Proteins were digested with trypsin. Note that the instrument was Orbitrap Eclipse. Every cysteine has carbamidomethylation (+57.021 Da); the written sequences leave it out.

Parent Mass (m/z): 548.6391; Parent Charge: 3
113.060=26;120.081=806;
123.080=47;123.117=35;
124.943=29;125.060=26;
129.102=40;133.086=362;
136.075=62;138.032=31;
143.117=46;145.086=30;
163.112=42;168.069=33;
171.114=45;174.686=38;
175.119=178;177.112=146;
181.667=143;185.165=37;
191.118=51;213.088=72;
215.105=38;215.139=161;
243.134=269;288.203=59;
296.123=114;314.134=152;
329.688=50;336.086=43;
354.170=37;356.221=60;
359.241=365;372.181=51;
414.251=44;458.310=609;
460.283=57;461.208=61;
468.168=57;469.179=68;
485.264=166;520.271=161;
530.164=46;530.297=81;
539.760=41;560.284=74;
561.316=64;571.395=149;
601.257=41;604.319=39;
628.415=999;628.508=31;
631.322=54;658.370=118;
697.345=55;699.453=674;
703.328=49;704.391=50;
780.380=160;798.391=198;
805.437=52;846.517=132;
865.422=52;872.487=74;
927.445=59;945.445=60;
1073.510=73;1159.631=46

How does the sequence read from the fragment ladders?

Since the precursor at m/z 548.6391 has charge 3+, its neutral mass is 1642.895 Da.

Starting from water plus a proton (19.018), the y series reads from the C-terminus:
y1 175.119: +156.101 = R
y2 288.203: +113.084 = L/I
y3 359.241: +71.038 = A
y4 458.310: +99.069 = V
y5 571.395: +113.085 = L/I
y6 628.415: +57.020 = G
y7 699.453: +71.038 = A
y8 846.517: +147.064 = F
y? 1159.631: +313.114 = an unread stretch
Mass difference, last y ion to MH+: 484.27 = an unread stretch

Take a proton (1.007) as the start and read the b series from the N-terminus:
b2 243.134: +242.127 = possibly E + L/I, or K + N (order not shown)
b3 356.221: +113.087 = L/I
b4 485.264: +129.043 = E
b6 697.345: +212.081 = possibly D + P (order not shown)
b7 798.391: +101.046 = T
b8 945.445: +147.054 = F
b? 1073.510: +128.065 = possibly Q, or A + G (order not shown)

These singly charged ions give only part of the sequence: [gap 242.127]LE[gap 212.081]TFAGLVALR. Read L as L or I.

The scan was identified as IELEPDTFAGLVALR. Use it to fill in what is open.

The gap of 242.127 is IE, calculated 242.127.
The gap of 212.081 is PD, calculated 212.080.
Whole peptide: calculated 1642.893 Da, measured 1642.895.

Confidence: 99%
Fragment matches: 120.081 is Imm-F, 143.117 is internal-GL-CO, 171.114 is internal-GL, 175.119 is y1, 213.088 is internal-PD, 215.139 is a2, 243.134 is b2, 288.203 is y2, 296.123 is internal-PDT-H2O, 314.134 is internal-PDT, 356.221 is b3, 359.241 is y3, 458.310 is y4, 485.264 is b4, 571.395 is y5, 628.415 is y6, 697.345 is b6, 699.453 is y7, 780.380 is b7-H2O, 798.391 is b7, 846.517 is y8, 927.445 is b8-H2O, 945.445 is b8, 1073.510 is b10, 1159.631 is y11